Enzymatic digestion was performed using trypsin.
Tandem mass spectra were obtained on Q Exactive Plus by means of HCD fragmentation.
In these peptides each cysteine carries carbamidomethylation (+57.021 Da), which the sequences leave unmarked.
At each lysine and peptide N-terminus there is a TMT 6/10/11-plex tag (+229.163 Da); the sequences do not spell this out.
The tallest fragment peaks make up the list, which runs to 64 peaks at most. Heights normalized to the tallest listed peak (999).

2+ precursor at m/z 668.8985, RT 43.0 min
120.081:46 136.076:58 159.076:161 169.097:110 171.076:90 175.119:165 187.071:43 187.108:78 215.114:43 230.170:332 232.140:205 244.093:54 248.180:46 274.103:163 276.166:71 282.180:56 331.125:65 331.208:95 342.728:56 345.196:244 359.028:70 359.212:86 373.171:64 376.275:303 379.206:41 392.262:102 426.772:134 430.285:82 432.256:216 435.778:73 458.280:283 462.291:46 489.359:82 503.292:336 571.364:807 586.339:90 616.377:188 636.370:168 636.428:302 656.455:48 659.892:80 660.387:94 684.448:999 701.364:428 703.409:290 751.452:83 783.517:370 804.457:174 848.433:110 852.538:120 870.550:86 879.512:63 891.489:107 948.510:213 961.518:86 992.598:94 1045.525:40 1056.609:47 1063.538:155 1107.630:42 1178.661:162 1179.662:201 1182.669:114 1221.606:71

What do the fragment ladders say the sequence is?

The precursor at m/z 668.8985, charge 2+, has a neutral mass of 1335.782 Da.

The y ladder begins at 19.018 (water plus a proton) and is read from the C-terminus:
y1 376.275: +357.257 = K(+229.16)
y2 489.359: +113.084 = L/I
y3 636.428: +147.069 = F
y4 751.452: +115.024 = D
y5 879.512: +128.060 = Q
y6 992.598: +113.086 = L/I
MH+ exceeds the last y ion by 344.19, corresponding to D with the terminal +229.16

Stepping through the b ions from the N-terminus, beginning from a proton (1.007):
b1 345.196: +344.189 = D with the terminal +229.16
b2 458.280: +113.084 = L/I
b3 586.339: +128.059 = Q
b4 701.364: +115.025 = D
b5 848.433: +147.069 = F
b6 961.518: +113.085 = L/I
MH+ minus water minus the last b ion: 357.26 = K(+229.16)

So the match is DLQDFIK, and its mass works out to 1335.780 Da. The ladders do not distinguish L from I.

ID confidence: firm
Peak annotations: b4 at 701.364, intact tag at 230.170, y1 at 376.275, y3 at 636.428, b2 at 458.280, b1 at 345.196, b5 at 848.433, y6 at 992.598, precursor-NH3^2+ at 660.387, b3 at 586.339, b6 at 961.518, y4 at 751.452, y2 at 489.359, a2 at 430.285, precursor-H2O^2+ at 659.892, y5 at 879.512, imm(F) at 120.081
Another precursor seems to contribute: EVLIVSADGSTSLATVGR, 3+, precursor 668.71. Ions: y1 at 175.119, y2 at 232.140, y3 at 331.208, y4 at 432.256, y5 at 503.292, b3 at 571.364, y6 at 616.377, b4 at 684.448, y7 at 703.409, b5 at 783.517, y8 at 804.457, b6 at 870.550, y9 at 891.489, y10 at 948.510, b8 at 1056.609, y11 at 1063.538, y13 at 1221.606